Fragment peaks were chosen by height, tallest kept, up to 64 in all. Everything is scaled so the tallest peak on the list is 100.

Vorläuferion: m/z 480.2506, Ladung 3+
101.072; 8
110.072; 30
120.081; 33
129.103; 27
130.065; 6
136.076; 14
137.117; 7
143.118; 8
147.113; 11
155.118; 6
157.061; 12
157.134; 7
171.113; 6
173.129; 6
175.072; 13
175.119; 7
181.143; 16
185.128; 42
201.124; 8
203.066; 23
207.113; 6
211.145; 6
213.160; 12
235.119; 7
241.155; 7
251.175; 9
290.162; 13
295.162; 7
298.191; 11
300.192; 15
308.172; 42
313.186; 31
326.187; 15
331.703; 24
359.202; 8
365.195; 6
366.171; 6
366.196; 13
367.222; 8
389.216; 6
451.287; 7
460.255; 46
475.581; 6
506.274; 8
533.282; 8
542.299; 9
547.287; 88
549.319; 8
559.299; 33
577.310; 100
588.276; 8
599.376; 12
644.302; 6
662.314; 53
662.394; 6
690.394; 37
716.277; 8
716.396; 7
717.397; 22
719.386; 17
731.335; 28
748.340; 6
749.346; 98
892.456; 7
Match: GLHPTAISDSFQR(+10) 99%
PTMs: a heavy SILAC label on R13
Monoisotopic mass: 1437.7240 Da
Mass error: +4.1 ppm
Cleavages seen: 10 of 12
From protein: T-complex protein 1 subunit delta (CCT4, Q9VK69)
Location: 120-132
Precursor neutral mass: 1437.730 Da
Stretches of unproven order: G1-L2, P4-T5
Fragment matches:
imm. Q	101.07
imm. H	110.07
imm. F	120.08
a2+	143.12
b2+	171.11
int(IS-CO)	173.13
int(SD-CO)	175.07
y1+	185.13
int(IS)	201.12
int(SD)	203.07
int(HP)	235.12
b3-H2O+	290.16
b3+	308.17
y2+	313.19
y6-H2O++	366.17
b8++	389.22
y3+	460.26
b5+	506.27
y4+	547.29
a6+	549.32
b6-H2O+	559.30
b6+	577.31
y5-H2O+	644.30
y5+	662.31
b7+	690.39
y6-H2O+	731.34
y6+	749.35
b9+	892.46

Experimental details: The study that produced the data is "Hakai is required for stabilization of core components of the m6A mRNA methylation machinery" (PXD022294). The biological material was derived from Drosophila melanogaster. Recorded for this sample: strain: S2R+; material: cells; silac mix: Hakai knockdown (heavy) vs lacZ control knockdown (light), forward. Enzyme: trypsin. Instrument and fragmentation method: Q Exactive Plus, HCD.